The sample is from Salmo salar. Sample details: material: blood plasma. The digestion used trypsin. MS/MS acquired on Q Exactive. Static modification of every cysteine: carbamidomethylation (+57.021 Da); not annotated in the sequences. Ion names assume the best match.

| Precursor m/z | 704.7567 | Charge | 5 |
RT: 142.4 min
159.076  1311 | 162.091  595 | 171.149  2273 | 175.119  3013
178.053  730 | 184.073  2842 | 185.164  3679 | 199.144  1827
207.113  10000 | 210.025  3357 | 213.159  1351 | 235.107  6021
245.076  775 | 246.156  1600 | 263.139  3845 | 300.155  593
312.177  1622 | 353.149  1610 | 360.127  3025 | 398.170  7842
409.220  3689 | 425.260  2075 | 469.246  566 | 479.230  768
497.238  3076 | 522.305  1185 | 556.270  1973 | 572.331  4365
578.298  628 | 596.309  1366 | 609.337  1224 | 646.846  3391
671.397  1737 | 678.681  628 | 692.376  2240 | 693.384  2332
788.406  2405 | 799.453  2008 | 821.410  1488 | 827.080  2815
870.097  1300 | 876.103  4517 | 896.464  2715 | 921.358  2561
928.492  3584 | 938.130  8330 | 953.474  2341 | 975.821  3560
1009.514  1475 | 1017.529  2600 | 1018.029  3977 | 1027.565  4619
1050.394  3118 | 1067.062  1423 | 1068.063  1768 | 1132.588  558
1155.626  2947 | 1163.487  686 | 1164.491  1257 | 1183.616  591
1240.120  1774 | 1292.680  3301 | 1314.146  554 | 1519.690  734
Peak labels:
y1 +R	175.119
y2 +H	312.177
y3 +I	425.260
y4 +F	572.331
y5 +V	671.397
y6 +Q	799.453
y7 +E	928.492
y8 +V	1027.565
y9 +Q	1155.626
y10 +H	1292.680
y10(2+)	646.846
y16(2+)	953.474
y17(2+) +K	1017.529
y17(3+)	678.681
y18(2+) +V	1067.062
y20(3+) +TE	788.406
b2 +SF	235.107
b3 +Y	398.170
b4 +V	497.238
b5 +V	596.309
b4-18	479.230
b5-18	578.298
a2	207.113
a4	469.246
int. VV-28	171.149
int. VL-28	185.164
int. VV	199.144
int. VL	213.159
int. YV	263.139
int. LGE	300.155
y17(2+) isotope	1018.029
Best candidate: SFYVVLGEFDTEVKDGQEAIHQVEQVFIHR, 99%
Modifications: none
Precursor error: +0.0 ppm
Explained intensity: 57%
Bond coverage: 18 of 29
Species: Salmo salar
Observed mass: 3518.747 Da
Order taken from the database: S1-F2, L6-D10, T11-E12, D15-I20